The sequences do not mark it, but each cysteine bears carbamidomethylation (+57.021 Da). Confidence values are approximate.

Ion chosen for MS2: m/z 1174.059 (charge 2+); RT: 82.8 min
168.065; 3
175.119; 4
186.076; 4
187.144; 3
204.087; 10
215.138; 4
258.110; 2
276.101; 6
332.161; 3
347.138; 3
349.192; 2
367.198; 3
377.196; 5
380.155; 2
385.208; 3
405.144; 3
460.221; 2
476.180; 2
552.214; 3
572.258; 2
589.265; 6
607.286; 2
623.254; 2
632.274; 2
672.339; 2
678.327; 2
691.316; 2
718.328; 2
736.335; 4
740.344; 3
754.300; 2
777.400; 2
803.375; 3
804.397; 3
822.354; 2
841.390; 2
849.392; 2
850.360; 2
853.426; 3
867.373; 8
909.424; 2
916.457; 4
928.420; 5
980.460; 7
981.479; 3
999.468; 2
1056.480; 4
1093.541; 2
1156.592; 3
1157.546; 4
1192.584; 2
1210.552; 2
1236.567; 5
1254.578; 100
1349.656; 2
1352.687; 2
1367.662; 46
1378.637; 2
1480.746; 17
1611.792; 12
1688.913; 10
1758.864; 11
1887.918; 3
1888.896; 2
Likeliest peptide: LAM(+15.99)QEFMILPTGASSFTEAMR - very high
Theoretical neutral mass: 2346.1058 Da; Matched intensity: 76%; Bonds covered: 14 of 20; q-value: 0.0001; From protein: Enolase (DPMN_159151, A0A9D4IQG2); Location: 163-183; Order not shown by the fragments: L1-M3, P10-T11, S15-F16, T17-E18, A19-M20
Fragment assignments:
- 1254.578: y12
- 1367.662: y13
- 1480.746: y14
- 1611.792: y15
- 1758.864: y16
- 867.373: b7
- 980.460: b8
- 276.101: internal M(+15.99)Q
- 589.265: b5
- 1236.567: y12-18
- 928.420: y8
- 377.196: y3
- 1056.480: y10
- 736.335: b6
- 175.119: y1
- 916.457: b8-64
- 405.144: internal M(+15.99)QE
- 552.214: internal M(+15.99)QEF
- 803.375: b7-64
- 1887.918: y17
- 332.161: b3
- 347.138: internal AM(+15.99)Q
- 460.221: b4
- 1349.656: y13-18
- 476.180: internal AM(+15.99)QE
- 672.339: b6-64
- 258.110: internal QE
- 841.390: y7
- 1093.541: b9
- 607.286: y5
- 999.468: y9
- 718.328: b6-18

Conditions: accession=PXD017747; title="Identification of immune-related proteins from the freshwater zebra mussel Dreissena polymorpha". Sample: Dreissena polymorpha. The sample was digested using trypsin. Instrument for these spectra: Q Exactive HF.